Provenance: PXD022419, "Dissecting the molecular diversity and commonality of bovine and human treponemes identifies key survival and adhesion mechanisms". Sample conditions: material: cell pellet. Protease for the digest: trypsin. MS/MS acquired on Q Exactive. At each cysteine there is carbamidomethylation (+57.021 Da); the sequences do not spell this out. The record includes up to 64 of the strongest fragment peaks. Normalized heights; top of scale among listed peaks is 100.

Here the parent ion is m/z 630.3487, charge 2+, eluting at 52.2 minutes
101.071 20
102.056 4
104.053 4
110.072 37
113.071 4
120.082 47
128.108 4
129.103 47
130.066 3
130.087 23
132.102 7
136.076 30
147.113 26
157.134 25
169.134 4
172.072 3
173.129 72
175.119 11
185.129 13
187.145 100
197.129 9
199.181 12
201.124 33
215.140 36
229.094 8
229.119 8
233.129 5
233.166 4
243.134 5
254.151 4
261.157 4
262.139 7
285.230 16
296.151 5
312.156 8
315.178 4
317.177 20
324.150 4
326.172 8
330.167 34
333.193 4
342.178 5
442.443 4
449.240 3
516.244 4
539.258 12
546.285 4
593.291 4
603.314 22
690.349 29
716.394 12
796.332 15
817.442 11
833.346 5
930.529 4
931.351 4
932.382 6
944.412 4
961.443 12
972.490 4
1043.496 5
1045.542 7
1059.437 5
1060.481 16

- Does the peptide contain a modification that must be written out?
  Modifications to report: none.

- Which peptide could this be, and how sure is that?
  TLDITIGGNLDK
Posterior probability: 0.99

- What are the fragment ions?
    129.103 y1-18
  130.087 y1-17
  147.113 y1
  187.145 a2
  197.129 b2-18
  215.140 b2
  229.094 int. GGN
  262.139 y2
  312.156 b3-18
  330.167 b3
  342.178 int. IGGN
  546.285 y5
  603.314 y6
  716.394 y7
  817.442 y8
  930.529 y9
  1045.542 y10

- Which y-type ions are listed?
  y1, y2, y5, y6, y7, y8, y9 and y10.

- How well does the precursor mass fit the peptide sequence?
  The calculated value is m/z 630.3457, and the resulting error is +4.7 ppm.

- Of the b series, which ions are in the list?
  b2 and b3.